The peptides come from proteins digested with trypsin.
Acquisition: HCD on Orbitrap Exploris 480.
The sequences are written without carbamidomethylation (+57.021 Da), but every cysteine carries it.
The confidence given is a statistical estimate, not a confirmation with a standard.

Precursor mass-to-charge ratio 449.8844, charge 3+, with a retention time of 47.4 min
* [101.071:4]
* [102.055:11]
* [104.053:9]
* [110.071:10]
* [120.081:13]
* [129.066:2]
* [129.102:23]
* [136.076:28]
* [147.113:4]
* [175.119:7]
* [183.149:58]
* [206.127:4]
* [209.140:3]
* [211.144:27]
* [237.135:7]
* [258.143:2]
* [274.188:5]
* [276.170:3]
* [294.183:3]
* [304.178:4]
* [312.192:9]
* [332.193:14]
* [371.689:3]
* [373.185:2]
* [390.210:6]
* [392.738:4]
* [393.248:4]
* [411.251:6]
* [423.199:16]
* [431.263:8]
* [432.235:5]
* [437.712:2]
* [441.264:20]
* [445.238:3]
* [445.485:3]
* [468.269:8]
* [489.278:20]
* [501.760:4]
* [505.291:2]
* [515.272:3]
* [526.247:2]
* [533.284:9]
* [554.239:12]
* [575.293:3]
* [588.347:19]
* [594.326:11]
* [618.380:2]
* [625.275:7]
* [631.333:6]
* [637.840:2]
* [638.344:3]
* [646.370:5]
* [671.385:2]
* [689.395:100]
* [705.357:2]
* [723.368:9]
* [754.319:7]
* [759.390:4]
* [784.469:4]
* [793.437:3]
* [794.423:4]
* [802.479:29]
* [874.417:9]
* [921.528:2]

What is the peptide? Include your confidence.
HVADMAEYVGQK
Match confidence: very high, 99%

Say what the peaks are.
y1 +K (147.11), y3 +GQ (332.19), y4 +V (431.26), y5 +Y (594.33), y6 +E (723.37), b2 +HV (237.14), b4 +AD (423.20), b5 +M (554.24), b6 +A (625.28), b7 +E (754.32), y1-H2O (129.10), y2-NH3 (258.14), y6-H2O (705.36), a2 (209.14), a5 (526.25), immonium Q (101.07), immonium E (102.06), immonium M (104.05), immonium H (110.07), immonium Y (136.08)